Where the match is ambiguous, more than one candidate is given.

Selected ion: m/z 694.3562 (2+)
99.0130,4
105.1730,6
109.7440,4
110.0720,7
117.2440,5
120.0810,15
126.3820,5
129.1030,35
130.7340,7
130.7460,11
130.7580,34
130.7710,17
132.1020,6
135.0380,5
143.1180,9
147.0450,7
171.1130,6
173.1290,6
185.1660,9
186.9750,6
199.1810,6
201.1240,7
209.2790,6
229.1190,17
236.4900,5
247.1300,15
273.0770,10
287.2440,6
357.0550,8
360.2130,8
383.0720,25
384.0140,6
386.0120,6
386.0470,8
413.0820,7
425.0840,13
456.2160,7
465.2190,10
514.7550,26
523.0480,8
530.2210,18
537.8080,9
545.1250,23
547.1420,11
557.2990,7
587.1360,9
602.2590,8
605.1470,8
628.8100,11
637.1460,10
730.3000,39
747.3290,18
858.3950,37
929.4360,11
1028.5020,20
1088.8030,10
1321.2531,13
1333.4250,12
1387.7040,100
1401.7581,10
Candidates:
1. REEDAEKAVIDL, probability 0.99
Modifications: none | Elemental formula: C58H98N16O23 | Calculated monoisotopic mass: 1386.6991 Da | Matched intensity: 41% | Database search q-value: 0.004 | Measured neutral mass: 1386.698 Da | Stretches of unproven order: R1-D4, A5-E6
Peak assignments:
99.0130,4 [?]
105.1730,6 [?]
109.7440,4 [?]
110.0720,7 [?]
117.2440,5 [?]
120.0810,15 [?]
126.3820,5 [?]
129.1030,35 [?]
130.7340,7 [?]
130.7460,11 [?]
130.7580,34 [?]
130.7710,17 [?]
132.1020,6 [y1+]
135.0380,5 [?]
143.1180,9 [?]
147.0450,7 [?]
171.1130,6 [?]
173.1290,6 [?]
185.1660,9 [?]
186.9750,6 [?]
199.1810,6 [?]
201.1240,7 [?]
209.2790,6 [?]
229.1190,17 [y2-H2O+]
236.4900,5 [?]
247.1300,15 [y2+]
273.0770,10 [?]
287.2440,6 [?]
357.0550,8 [?]
360.2130,8 [y3+]
383.0720,25 [?]
384.0140,6 [?]
386.0120,6 [?]
386.0470,8 [?]
413.0820,7 [?]
425.0840,13 [?]
456.2160,7 [b8-H2O++]
465.2190,10 [b8++]
514.7550,26 [b9++]
523.0480,8 [?]
530.2210,18 [b4+]
537.8080,9 [?]
545.1250,23 [?]
547.1420,11 [?]
557.2990,7 [?]
587.1360,9 [?]
602.2590,8 [?]
605.1470,8 [?]
628.8100,11 [b11++]
637.1460,10 [?]
730.3000,39 [b6+]
747.3290,18 [?]
858.3950,37 [b7+]
929.4360,11 [b8+]
1028.5020,20 [b9+]
1088.8030,10 [?]
1321.2531,13 [?]
1333.4250,12 [?]
1387.7040,100 [p+]
1401.7581,10 [?]

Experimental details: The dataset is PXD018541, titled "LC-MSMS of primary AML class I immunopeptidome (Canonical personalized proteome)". The analysed material came from Homo sapiens. Note that the peptides were measured with no protease digestion. The instrument was Q Exactive HF.